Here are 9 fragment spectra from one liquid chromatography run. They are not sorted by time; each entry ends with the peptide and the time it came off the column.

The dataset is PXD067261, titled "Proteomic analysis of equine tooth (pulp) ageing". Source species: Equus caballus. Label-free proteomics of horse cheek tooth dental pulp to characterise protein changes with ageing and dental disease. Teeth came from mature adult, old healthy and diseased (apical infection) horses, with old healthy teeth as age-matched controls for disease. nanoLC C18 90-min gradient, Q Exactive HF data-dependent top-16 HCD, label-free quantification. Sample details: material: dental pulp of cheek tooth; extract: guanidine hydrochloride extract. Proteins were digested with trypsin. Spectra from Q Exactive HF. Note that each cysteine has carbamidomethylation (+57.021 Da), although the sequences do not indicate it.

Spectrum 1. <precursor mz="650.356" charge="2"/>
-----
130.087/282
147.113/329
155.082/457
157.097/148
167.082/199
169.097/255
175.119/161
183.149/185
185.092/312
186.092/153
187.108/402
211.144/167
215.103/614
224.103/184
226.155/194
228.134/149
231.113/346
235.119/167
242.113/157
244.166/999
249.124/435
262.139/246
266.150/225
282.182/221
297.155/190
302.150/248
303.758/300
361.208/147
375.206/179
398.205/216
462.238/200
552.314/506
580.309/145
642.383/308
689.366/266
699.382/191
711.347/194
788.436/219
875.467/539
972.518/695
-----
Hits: {"VDLPSVNLSMPK": "very high"}
Marked peaks: 130.087 y1-NH3 | 147.113 y1 | 157.097 internal PS-CO | 167.082 internal PS-H2O | 183.149 internal LP-CO | 185.092 internal PS | 187.108 a2 | 211.144 internal LP | 215.103 b2 | 226.155 y2-H2O | 228.134 internal NL | 244.166 y2 | 375.206 y3 | 398.205 internal PSVN | 462.238 y4 | 689.366 y6 | 788.436 y7 | 875.467 y8 | 972.518 y9
Elution time: 56.3 minutes

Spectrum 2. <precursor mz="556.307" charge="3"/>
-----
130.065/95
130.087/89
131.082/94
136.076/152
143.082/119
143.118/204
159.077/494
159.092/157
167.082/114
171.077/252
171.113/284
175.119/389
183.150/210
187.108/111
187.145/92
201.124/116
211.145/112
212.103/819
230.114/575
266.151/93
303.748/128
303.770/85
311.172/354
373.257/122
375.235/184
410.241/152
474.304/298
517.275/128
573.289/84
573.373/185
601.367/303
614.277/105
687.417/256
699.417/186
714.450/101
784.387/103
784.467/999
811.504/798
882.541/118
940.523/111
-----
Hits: {"VAVSTDPNVPNVVVTR": "very high"}
Marked peaks: 143.118 a2 | 171.113 b2 | 175.119 y1 | 311.172 internal PNV | 375.235 y3 | 410.241 internal VPNV | 474.304 y4 | 573.289 b6 | 573.373 y5 | 687.417 y6 | 784.387 b8 | 784.467 y7
Probable co-eluting peptide: TGAAPIIDVVR [z=2] - 159.077 b2 | 230.114 b3 | 373.257 y3 | 601.367 y5 | 714.450 y6 | 811.504 y7 | 882.541 y8
Elution time: 46.0 minutes

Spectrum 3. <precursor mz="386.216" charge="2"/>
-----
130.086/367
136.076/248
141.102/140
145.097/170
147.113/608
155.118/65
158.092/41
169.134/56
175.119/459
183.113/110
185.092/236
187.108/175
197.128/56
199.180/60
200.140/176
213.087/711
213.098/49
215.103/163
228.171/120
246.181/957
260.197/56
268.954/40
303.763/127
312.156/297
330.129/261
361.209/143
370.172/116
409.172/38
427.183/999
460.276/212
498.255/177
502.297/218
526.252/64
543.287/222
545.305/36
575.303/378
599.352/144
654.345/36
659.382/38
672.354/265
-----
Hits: {"VPDVDVK": "very high"}
Marked peaks: 130.086 y1-NH3 | 147.113 y1 | 169.134 a2 | 197.128 b2 | 228.171 y2-H2O | 246.181 y2 | 312.156 b3 | 330.129 internal DVD | 361.209 y3 | 427.183 internal PDVD | 460.276 y4 | 498.255 a5 | 526.252 b5 | 575.303 y5 | 654.345 y6-H2O | 672.354 y6
Elution time: 27.1 minutes

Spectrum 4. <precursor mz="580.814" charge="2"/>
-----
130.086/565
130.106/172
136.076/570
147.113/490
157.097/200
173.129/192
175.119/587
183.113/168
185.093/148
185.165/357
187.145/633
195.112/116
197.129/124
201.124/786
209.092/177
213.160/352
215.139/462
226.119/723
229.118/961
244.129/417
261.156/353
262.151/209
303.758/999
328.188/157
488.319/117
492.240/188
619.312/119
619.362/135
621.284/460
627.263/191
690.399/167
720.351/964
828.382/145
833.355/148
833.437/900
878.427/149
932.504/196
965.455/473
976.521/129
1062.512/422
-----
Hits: {"LDVLVETESR": "very high"}
Marked peaks: 175.119 y1 | 201.124 a2 | 229.118 b2 | 262.151 y2 | 328.188 b3 | 492.240 y4 | 621.284 y5 | 720.351 y6 | 833.437 y7 | 932.504 y8
Elution time: 42.7 minutes

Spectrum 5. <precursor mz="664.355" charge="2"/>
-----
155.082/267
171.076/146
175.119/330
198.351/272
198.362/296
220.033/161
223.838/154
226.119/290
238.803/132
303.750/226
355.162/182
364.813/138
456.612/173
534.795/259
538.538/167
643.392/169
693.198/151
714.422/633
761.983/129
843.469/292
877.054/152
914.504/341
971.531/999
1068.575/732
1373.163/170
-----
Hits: {"ASTPGAEAQIQVR": "very high"}
Marked peaks: 155.082 internal PG | 175.119 y1 | 226.119 internal PGA | 355.162 internal PGAE | 534.795 y10++ | 643.392 y5 | 714.422 y6 | 843.469 y7 | 914.504 y8 | 971.531 y9 | 1068.575 y10
Elution time: 31.4 minutes

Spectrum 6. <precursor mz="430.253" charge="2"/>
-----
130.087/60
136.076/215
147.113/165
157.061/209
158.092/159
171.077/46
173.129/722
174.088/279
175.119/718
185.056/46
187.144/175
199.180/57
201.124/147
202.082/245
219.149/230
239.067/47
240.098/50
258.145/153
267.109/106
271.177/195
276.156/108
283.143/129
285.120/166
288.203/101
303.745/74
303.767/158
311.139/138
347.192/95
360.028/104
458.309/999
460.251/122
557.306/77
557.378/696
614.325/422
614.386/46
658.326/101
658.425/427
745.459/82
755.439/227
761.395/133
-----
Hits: {"NSTVGLIR": "very high"}
Marked peaks: 158.092 y1-NH3 | 173.129 internal TV-CO | 174.088 a2 | 175.119 y1 | 185.056 b2-NH3 | 201.124 internal TV | 202.082 b2 | 258.145 internal TVG | 271.177 y2-NH3 | 285.120 b3-H2O | 288.203 y2 | 458.309 y4 | 557.378 y5 | 658.425 y6 | 745.459 y7
Probable co-eluting peptide: VFGPGVER [z=2] - 460.251 y4 | 557.306 b6 | 614.325 y6 | 761.395 y7
Elution time: 30.2 minutes

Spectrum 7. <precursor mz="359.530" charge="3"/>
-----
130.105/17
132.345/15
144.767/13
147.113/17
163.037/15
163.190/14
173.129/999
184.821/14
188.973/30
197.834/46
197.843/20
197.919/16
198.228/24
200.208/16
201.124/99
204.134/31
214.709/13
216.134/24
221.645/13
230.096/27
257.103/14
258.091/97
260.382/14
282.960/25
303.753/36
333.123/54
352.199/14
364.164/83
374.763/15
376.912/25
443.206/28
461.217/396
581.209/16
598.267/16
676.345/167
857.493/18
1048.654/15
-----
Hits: {"TVTVSKPCGK": "very high"}
Marked peaks: 147.113 y1 | 173.129 a2 | 201.124 b2 | 204.134 y2 | 216.134 internal SK | 230.096 internal PC-CO | 258.091 internal PC | 364.164 y3 | 443.206 y4-H2O | 461.217 y4 | 676.345 y6
Elution time: 17.4 minutes

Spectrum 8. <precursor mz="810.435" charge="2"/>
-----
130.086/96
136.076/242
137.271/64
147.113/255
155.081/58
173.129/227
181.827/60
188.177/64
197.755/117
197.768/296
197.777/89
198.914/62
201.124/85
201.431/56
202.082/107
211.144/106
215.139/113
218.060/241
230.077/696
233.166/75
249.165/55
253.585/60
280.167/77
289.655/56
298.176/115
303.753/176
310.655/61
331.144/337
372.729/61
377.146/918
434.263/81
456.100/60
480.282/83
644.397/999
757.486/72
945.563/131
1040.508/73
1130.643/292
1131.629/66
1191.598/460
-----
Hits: {"NDFIGQSTIPLSSLK": "very high"}
Marked peaks: 130.086 y1-NH3 | 147.113 y1 | 173.129 internal LS-CO | 201.124 internal LS | 202.082 a2 | 211.144 internal IP | 215.139 internal TI | 230.077 b2 | 280.167 internal PLS-H2O | 298.176 internal PLS | 377.146 b3 | 434.263 y4 | 644.397 y6 | 757.486 y7 | 945.563 y9 | 1130.643 y11
Elution time: 58.6 minutes

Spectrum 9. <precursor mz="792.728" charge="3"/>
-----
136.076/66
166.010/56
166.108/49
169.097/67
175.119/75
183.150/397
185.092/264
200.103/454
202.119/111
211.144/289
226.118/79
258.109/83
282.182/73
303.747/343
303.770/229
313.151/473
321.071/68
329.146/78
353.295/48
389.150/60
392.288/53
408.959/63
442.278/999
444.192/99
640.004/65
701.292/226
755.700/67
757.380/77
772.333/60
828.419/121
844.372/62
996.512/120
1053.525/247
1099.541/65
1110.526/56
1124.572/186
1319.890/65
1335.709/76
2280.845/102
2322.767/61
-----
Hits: {"[+42.0106]-AAQMQEAAAGAPLAGPAAEADPLGR": "very high"}
Marked peaks: 169.097 internal AP | 175.119 y1 | 183.150 internal PL-CO | 185.092 b2 | 200.103 internal AQ | 211.144 internal PL | 226.118 internal GAP | 258.109 internal QE | 282.182 internal APL | 313.151 b3 | 329.146 internal QEA | 389.150 internal MQE | 442.278 y4 | 444.192 b4 | 701.292 b6 | 757.380 y7 | 772.333 b7 | 828.419 y8 | 996.512 y10 | 1053.525 y11 | 1124.572 y12
Elution time: 69.3 minutes